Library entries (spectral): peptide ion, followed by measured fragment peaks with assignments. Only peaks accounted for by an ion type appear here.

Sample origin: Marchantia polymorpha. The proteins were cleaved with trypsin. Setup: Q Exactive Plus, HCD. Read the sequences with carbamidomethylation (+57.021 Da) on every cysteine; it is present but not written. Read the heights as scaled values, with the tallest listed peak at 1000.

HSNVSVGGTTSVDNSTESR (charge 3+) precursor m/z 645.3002
• 808.338	1000 [y7]
• 994.440	511 [y9]
• 693.318	427 [y6]
• 907.404	325 [y8]
• 110.072	288 [imm. H]
• 262.150	239 [y2]
• 606.296	203 [b6-H2O]
• 461.721	200 [b10-H2O++]
• 624.307	197 [b6]
• 507.227	193 [b5-H2O]
• 175.118	193 [y1]
• 738.353	190 [b8]
• 1095.487	177 [y10]
• 791.315	174 [y7-NH3]
• 438.207	173 [b4]
• 1009.460	168 [b11-H2O]
• 821.380	162 [b9-H2O]
• 492.241	157 [y4]
• 681.330	150 [b7]
• 579.269	148 [y5]
• 254.117	137 [b5-H2O++]
• 420.201	129 [b9++]
• 391.195	124 [y3]
• 839.394	124 [b9]
• 525.239	117 [b5]
• 225.097	115 [b2]
• 462.215	110 [b10-NH3++]
• 411.197	102 [b9-H2O++]
• 159.112	101 [internal VS-CO]
• 187.107	99 [internal VS]
• 612.781	97 [b13-NH3++]
• 303.653	80 [b6-H2O++]
• 977.425	72 [y9-NH3]
• 505.235	72 [b11-H2O++]
• 403.184	64 [internal TSVD]
Estimated confidence: 99%

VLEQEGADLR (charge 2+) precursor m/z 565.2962
• 185.165	1000 [a2]
• 917.430	798 [y8]
• 288.202	784 [y2]
• 213.159	523 [b2]
• 531.288	472 [y5]
• 660.331	418 [y6]
• 788.388	392 [y7]
• 240.097	200 [internal EQ-H2O]
• 175.119	164 [y1]
• 771.362	142 [y7-NH3]
• 403.228	138 [y3]
• 1030.518	119 [y9]
• 899.421	118 [y8-H2O]
• 258.109	117 [internal EQ]
• 243.134	82 [internal LE]
• 342.202	75 [b3]
• 129.066	68 [internal GA]
• 385.693	58 [y7-H2O++]
• 215.139	56 [internal LE-CO]
• 102.055	47 [imm. E]
• 101.071	46 [imm. Q]
• 642.316	39 [y6-H2O]
• 474.267	36 [y4]
• 371.189	36 [internal LEQ]
• 770.373	34 [y7-H2O]
• 470.265	27 [b4]
• 394.699	26 [y7++]
• 244.091	25 [internal GAD]
• 450.704	25 [y8-NH3++]
• 599.303	20 [b5]
Estimated confidence: 99%

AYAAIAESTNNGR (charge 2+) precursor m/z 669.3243
• 848.382	1000 [y8]
• 306.144	708 [b3]
• 207.113	479 [a2]
• 235.107	458 [b2]
• 377.181	428 [b4]
• 777.347	422 [y7]
• 961.469	406 [y9]
• 648.301	372 [y6]
• 136.075	296 [imm. Y]
• 1032.498	228 [y10]
• 175.119	202 [y1]
• 256.165	189 [internal AAI]
• 561.273	126 [y5]
• 349.189	88 [a4]
• 346.183	56 [y3]
• 232.142	55 [y2]
Estimated confidence: 99%

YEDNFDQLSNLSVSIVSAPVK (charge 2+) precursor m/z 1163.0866
• 1300.742	1000 [y13]
• 343.232	796 [y3]
• 986.585	690 [y10]
• 800.483	546 [y8]
• 501.301	526 [y5]
• 1413.819	414 [y14]
• 600.367	407 [y6]
• 1213.705	333 [y12]
• 1656.911	276 [y16]
• 1099.666	249 [y11]
• 414.269	229 [y4]
• 136.075	215 [imm. Y]
• 1541.873	208 [y15]
• 899.553	197 [y9]
• 784.271	197 [b6]
• 669.245	183 [b5]
• 912.332	168 [b7]
• 293.112	167 [b2]
• 147.112	142 [y1]
• 230.076	142 [internal DN]
• 408.137	140 [b3]
• 522.180	137 [b4]
• 1025.409	131 [b8]
• 1339.558	119 [b11]
• 713.448	118 [y7]
• 767.245	104 [b6-NH3]
• 641.256	99 [a5]
• 1008.397	91 [b8-NH3]
• 895.308	91 [b7-NH3]
• 265.117	85 [a2]
• 197.128	84 [internal PV]
• 492.170	83 [internal DNFD]
• 1803.958	77 [y17]
• 377.143	76 [internal DNF]
• 1007.399	69 [b8-H2O]
• 1154.554	67 [precursor-NH3++]
• 169.133	63 [internal PV-CO]
• 120.080	61 [imm. F]
• 1322.546	60 [b11-NH3]
• 1408.594	58 [b12-H2O]
• 506.183	57 [internal EDNF]
• 652.218	55 [b5-NH3]
• 494.185	49 [a4]
• 766.265	48 [b6-H2O]
• 130.086	48 [y1-NH3]
Estimated confidence: 99%

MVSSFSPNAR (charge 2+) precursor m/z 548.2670
• 865.415	1000 [y8]
• 203.121	971 [a2]
• 231.116	246 [b2]
• 104.053	215 [imm. M]
• 544.284	178 [y5]
• 778.387	155 [y7]
• 691.351	136 [y6]
• 120.081	127 [imm. F]
• 457.251	127 [y4]
• 175.119	102 [y1]
• 964.487	78 [y9]
• 847.409	60 [y8-H2O]
• 440.225	48 [y4-NH3]
• 318.147	43 [b3]
• 304.128	35 [internal SSF-H2O]
• 187.106	24 [internal VS]
• 207.112	23 [internal SF-CO]
• 848.390	20 [y8-NH3]
• 380.690	19 [y7-H2O++]
• 322.140	19 [internal SSF]
• 235.109	17 [internal SF]
• 387.168	15 [b4-H2O]
Estimated confidence: 99%

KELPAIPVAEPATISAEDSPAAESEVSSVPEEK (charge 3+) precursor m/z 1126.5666
• 502.249	1000 [y4]
• 652.402	473 [b6]
• 1048.600	175 [b10]
• 775.380	154 [y7]
• 1458.693	142 [y14]
• 276.155	112 [y2]
• 729.848	95 [y14++]
• 1090.522	83 [y10]
• 397.207	75 [internal PVAE]
• 282.180	69 [internal LPA]
• 539.318	64 [b5]
• 371.229	63 [b3]
• 688.348	63 [y6]
• 601.317	62 [y5]
• 1219.564	62 [y11]
• 258.144	55 [b2]
• 169.097	55 [internal PA]
• 874.452	54 [y8]
• 919.566	51 [b9]
• 356.144	49 [internal PEE]
• 1430.825	46 [b14]
• 848.527	46 [b8]
• 369.175	46 [internal AEPA]
• 1290.611	43 [y12]
• 240.134	42 [b2-H2O]
• 252.134	42 [internal PAT-H2O]
• 624.408	37 [a6]
• 1660.741	30 [y16]
• 227.101	30 [internal EP]
• 1545.721	30 [y15]
• 1363.652	29 [y27++]
• 565.293	29 [internal PVAEPA]
• 650.367	29 [b13-H2O++]
• 484.243	29 [y4-H2O]
• 1317.735	27 [b13]
• 387.186	25 [y3-H2O]
• 270.144	24 [internal PAT]
• 268.165	23 [internal PVA]
• 659.370	22 [b13++]
• 147.113	22 [y1]
• 706.905	22 [b14-H2O++]
• 585.249	21 [internal PAAESE]
• 129.102	21 [y1-H2O]
• 634.390	20 [b6-H2O]
• 197.128	19 [internal PV]
Estimated confidence: 99%